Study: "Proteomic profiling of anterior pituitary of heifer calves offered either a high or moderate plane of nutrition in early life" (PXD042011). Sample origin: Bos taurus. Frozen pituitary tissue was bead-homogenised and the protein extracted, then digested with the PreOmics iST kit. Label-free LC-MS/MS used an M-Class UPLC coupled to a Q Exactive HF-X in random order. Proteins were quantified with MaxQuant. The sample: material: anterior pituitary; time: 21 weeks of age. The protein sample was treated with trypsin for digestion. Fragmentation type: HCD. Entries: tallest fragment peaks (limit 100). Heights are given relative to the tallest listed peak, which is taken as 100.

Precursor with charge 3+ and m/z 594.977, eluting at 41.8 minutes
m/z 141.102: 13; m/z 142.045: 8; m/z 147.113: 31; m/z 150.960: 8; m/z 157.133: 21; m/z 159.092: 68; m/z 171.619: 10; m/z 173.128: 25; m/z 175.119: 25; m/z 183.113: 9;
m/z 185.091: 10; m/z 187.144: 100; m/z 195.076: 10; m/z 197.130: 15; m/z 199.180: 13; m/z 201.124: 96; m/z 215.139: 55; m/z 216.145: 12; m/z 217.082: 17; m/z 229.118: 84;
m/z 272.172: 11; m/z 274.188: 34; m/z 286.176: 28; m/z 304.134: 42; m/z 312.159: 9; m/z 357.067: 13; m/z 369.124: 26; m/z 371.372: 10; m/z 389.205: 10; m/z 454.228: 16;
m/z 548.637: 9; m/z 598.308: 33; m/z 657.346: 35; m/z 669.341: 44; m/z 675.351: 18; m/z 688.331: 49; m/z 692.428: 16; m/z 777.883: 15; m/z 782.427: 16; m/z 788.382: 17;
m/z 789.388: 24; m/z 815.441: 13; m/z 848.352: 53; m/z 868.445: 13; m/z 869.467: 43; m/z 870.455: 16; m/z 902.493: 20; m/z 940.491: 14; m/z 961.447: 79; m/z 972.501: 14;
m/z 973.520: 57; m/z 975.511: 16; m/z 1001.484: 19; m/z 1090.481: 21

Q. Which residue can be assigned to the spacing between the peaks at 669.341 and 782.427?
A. Between the peaks lies a gap of 113.086, matching leucine or isoleucine (L/I), for which the residue mass is 113.084.

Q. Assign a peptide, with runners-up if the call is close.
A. RWVSQWASLAANHTR
Probability: 99%

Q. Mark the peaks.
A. immonium W (159.092), y1 (175.119), y5 (598.308), b5 (657.346), y6 (669.341), y7 (782.427), y8 (869.467), y9 (940.491), b8 (1001.484)
Probably mixed in: VELC[+57.0215]SFSGYK (2+), giving y1 (147.113), b2 (229.118), y4 (454.228), y6 (688.331), y8 (961.447), y9 (1090.481)